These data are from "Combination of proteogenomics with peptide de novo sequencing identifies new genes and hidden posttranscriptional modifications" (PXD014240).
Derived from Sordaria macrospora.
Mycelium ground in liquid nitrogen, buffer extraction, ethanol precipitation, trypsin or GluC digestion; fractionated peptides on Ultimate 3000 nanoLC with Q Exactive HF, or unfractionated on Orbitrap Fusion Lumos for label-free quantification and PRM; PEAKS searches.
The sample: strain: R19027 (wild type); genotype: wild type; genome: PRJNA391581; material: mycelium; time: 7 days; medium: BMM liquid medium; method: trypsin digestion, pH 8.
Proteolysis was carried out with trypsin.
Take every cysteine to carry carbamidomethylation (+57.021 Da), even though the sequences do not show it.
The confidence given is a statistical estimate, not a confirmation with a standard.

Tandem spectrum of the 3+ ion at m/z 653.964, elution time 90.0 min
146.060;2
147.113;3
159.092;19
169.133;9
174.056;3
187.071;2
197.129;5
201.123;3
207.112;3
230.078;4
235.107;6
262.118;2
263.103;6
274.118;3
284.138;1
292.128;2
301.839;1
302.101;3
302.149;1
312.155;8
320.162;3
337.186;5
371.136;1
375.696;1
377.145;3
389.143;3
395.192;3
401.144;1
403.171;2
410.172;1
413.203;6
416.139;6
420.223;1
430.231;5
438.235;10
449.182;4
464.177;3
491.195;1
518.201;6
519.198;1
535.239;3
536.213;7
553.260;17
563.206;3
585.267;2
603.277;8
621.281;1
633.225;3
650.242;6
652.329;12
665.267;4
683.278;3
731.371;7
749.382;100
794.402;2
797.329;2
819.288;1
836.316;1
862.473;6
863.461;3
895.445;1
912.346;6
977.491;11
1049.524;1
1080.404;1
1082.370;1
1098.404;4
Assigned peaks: y(1)+ = 147.11, immonium W = 159.09, internal PV-CO = 169.13, internal DA = 187.07, internal PV = 197.13, internal ND = 230.08, a(2)+ = 235.11, internal FN = 262.12, b(2)+ = 263.10, internal WS = 274.12, internal TW[Trp->Kynurenin] = 292.13, internal PVD = 312.16, y(2)-NH3+ = 320.16, y(2)+ = 337.19, internal DWS-H2O = 371.14, internal FND = 377.15, internal DWS = 389.14, internal PVDT = 413.20, internal NDAD = 416.14, y(3)-H2O+ = 420.22, y(3)+ = 438.24, b(3)+ = 449.18, internal SFND = 464.18, b(4)-H2O+ = 518.20, b(4)+ = 536.21, y(4)+ = 553.26, internal PVDTW[Trp->Kynurenin] = 603.28, y(5)+ = 652.33, b(5)-H2O+ = 665.27, b(5)+ = 683.28, y(6)-H2O+ = 731.37, y(6)+ = 749.38, b(6)+ = 797.33, y(7)+ = 862.47, b(7)+ = 912.35, y(8)+ = 977.49, b(9)-H2O+ = 1080.40, b(9)+ = 1098.40
Ranked matches:
#1 FDWSFNDADLPVDTW[Trp->Kynurenin]K (0.90)
PTMs: oxidation to kynurenine on W15 | Elemental formula: C91H122N20O29 | Theoretical neutral mass: 1958.8687 Da | Backbone bonds with an ion: 14 of 15